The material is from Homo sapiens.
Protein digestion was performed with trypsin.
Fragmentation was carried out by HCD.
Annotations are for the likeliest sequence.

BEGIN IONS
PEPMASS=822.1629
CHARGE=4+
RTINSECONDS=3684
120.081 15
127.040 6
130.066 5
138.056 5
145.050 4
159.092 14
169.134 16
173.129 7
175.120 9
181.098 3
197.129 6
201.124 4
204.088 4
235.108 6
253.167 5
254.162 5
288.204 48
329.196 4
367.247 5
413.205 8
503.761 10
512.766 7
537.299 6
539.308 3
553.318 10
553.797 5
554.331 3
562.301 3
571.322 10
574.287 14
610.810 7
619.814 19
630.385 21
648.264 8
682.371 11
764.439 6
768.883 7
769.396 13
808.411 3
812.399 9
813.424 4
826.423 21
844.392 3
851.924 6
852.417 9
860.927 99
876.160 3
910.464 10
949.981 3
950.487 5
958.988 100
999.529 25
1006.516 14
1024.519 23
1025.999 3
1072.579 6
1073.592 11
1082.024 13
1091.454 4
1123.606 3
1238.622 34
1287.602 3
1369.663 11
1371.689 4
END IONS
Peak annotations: 958.99 (y16²⁺), 860.93 (y14²⁺), 288.20 (y2), 1238.62 (b11), 1024.52 (b9), 826.42 (b7), 630.39 (y4), 619.81 (b11²⁺), 169.13 (int. PV-CO), 120.08 (imm F), 574.29 (y14³⁺), 1006.52 (b9-H2O), 159.09 (imm W), 1082.02 (y18²⁺), 769.40 (b6), 1073.59 (y8), 682.37 (b5), 1369.66 (b12), 910.46 (y15²⁺), 503.76 (b9-H2O²⁺), 175.12 (y1), 852.42 (y14-NH3²⁺), 812.40 (y13²⁺), 648.26 (int. PSSFND), 413.21 (int. PTVD), 173.13 (int. TV-CO), 610.81 (b11-H2O²⁺), 768.88 (y12²⁺), 512.77 (b9²⁺), 235.11 (int. SF), 197.13 (int. PV), 537.30 (y8²⁺), 851.92 (y14-H2O²⁺), 367.25 (b3), 254.16 (b2), 950.49 (y16-H2O²⁺ 13C), 201.12 (int. TV), 949.98 (y16-H2O²⁺), 808.41 (b7-H2O), 562.30 (b10²⁺)
Possible peptides:
#1 RPLWESGPTVDMPVPSSFNDISQDWRLR, confident
PTMs: none | Calculated monoisotopic mass: 3284.6037 Da | Precursor error: +5.7 ppm | Matched intensity: 83% | Cleavages seen: 17 of 27 | Protein: Beta-glucuronidase (GUSB, P08236) | Residues: 66-93 | Organism: Homo sapiens | Order not shown by the fragments: R1-P2, W4-E5, P8-T9, S17-D20, I21-D24, W25-R26